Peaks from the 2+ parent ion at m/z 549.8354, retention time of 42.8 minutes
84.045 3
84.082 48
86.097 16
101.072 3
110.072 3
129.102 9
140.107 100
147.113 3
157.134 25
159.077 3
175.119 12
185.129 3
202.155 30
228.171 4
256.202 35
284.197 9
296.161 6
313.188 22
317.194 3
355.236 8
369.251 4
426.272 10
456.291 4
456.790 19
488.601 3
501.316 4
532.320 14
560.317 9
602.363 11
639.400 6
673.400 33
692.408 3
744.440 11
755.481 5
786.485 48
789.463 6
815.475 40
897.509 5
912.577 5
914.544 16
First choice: K(prop)VAAISVAQR
Probability correct: 70%
Next best: (prop)-KVAAISVAQR [20%]
Taxon: Homo sapiens
Interpreted peaks (best match): 84.045: immonium Q-NH3, 86.097: immonium L/I, 101.072: immonium Q, 157.134: a1, 175.119: y1, 256.202: a2, 284.197: b2, 355.236: b3, 426.272: b4, 560.317: y5, 673.400: y6, 744.440: y7, 815.475: y8, 914.544: y9

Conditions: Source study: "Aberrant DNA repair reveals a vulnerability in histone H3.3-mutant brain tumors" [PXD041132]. Sample from Homo sapiens. Sample conditions: strain: U2OS; material: cells (histone gel bands from total extract). Enzyme used for proteolysis: trypsin. For these measurements the instrument was Q Exactive HF and fragmentation was done by HCD.